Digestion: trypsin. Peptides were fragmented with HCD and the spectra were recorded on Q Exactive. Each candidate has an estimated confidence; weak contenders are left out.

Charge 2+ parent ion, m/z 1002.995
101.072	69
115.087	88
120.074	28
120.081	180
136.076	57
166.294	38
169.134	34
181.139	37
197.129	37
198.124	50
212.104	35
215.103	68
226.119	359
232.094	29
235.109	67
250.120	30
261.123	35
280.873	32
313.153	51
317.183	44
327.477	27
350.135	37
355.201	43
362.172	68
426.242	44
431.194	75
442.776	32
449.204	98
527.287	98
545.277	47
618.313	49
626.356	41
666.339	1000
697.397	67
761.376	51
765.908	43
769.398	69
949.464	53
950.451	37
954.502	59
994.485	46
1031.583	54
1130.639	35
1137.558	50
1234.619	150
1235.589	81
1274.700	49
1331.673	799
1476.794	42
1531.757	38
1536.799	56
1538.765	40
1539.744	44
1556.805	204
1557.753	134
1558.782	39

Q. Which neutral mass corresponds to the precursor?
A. 2003.975 Da, found by subtracting 1.00728 from the m/z and multiplying the difference by 2.

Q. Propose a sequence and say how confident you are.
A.
1) VDFSPQPPYNYAVTASSR(+6.02): firm, 99%

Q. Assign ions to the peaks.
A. y1+ = 181.139 | y3+ = 355.201 | y4+ = 426.242 | y5+ = 527.287 | y6+ = 626.356 | y7+ = 697.397 | y10+ = 1137.558 | y11+ = 1234.619 | y12+ = 1331.673 | y12++ = 666.339 | b2+ = 215.103 | b3+ = 362.172 | b4+ = 449.204 | y14-H2O+ = 1538.765 | y14-NH3+ = 1539.744 | b4-H2O+ = 431.194 | p-NH3++ = 994.485 | int PQ-CO = 198.124 | int PQ = 226.119 | int FS = 235.109 | int PY = 261.123 | int SPQ = 313.153 | int DFS = 350.135 | Q immonium = 101.072 | F immonium = 120.081 | Y immonium = 136.076

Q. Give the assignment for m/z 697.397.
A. At m/z 697.397 the ion is y7+, which denotes the last 7 residues (AVTASSR), charge 1+.

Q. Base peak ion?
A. m/z 666.339 is identified as y12++, representing the last 12 residues (PPYNYAVTASSR), charge 2+.

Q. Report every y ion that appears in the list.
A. y1, y3, y4, y5, y6, y7, y10, y11 and y12.